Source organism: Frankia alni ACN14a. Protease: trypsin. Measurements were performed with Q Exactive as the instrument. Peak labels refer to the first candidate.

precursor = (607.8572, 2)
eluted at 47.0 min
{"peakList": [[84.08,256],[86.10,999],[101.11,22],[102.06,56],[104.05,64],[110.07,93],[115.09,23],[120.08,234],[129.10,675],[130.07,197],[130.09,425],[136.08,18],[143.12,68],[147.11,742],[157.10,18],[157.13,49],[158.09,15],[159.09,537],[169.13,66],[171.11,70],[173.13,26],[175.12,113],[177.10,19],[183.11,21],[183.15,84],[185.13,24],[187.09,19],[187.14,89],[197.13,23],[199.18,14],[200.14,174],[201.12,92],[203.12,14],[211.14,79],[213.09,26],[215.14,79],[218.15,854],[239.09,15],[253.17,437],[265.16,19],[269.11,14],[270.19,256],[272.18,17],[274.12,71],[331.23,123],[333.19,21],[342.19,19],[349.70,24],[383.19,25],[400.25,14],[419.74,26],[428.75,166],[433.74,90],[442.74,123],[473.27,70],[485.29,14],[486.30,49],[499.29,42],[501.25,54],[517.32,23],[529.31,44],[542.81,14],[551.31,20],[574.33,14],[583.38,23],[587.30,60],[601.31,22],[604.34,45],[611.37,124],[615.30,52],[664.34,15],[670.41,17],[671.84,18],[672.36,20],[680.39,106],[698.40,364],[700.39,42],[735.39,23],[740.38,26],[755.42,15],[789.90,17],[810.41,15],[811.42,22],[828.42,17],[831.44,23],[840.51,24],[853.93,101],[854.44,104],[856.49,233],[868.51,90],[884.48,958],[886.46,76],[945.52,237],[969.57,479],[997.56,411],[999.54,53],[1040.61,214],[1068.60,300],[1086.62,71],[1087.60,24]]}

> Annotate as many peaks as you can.
147.11 [y1 +K], 218.15 [y2 +A], 331.23 [y3 +I], 517.32 [y4 +W], 604.34 [y5 +S], 735.39 [y6 +M], 945.52 [y8 +PL], 473.27 [y8^2+], 551.31 [y9^2+ +R], 270.19 [b2 +LR], 611.37 [b5 +PLM], 698.40 [b6 +S], 349.70 [b6^2+], 884.48 [b7 +W], 442.74 [b7^2+], 997.56 [b8 +I], 499.29 [b8^2+], 1068.60 [b9 +A], 129.10 [y1-H2O], 130.09 [y1-NH3], 200.14 [y2-H2O], 201.12 [y2-NH3], 831.44 [y7-NH3], 253.17 [b2-NH3], 680.39 [b6-H2O], 433.74 [b7-H2O^2+], 583.38 [a5], 670.41 [a6], 856.49 [a7], 969.57 [a8], 1040.61 [a9], 157.13 [internal IA-CO], 183.15 [internal PL-CO], 185.13 [internal IA], 211.14 [internal PL], 274.12 [internal SW], 342.19 [internal PLM], 615.30 [internal PLMSW], 84.08 [imm. K-NH3], 86.10 [imm. L/I], 101.11 [imm. K], 104.05 [imm. M], 159.09 [imm. W]

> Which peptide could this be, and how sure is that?
LRPLMSWIAK [99%]

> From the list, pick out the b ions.
b2, b5, b6, b7, b8 and b9.

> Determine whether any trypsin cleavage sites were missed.
No missed sites.

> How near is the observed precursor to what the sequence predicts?
Compared with the calculated m/z (607.8575), the error amounts to -0.6 ppm.

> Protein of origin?
Ketol-acid reductoisomerase (NADP(+)) (ilvC, Q0RDI8), residues 321 to 330.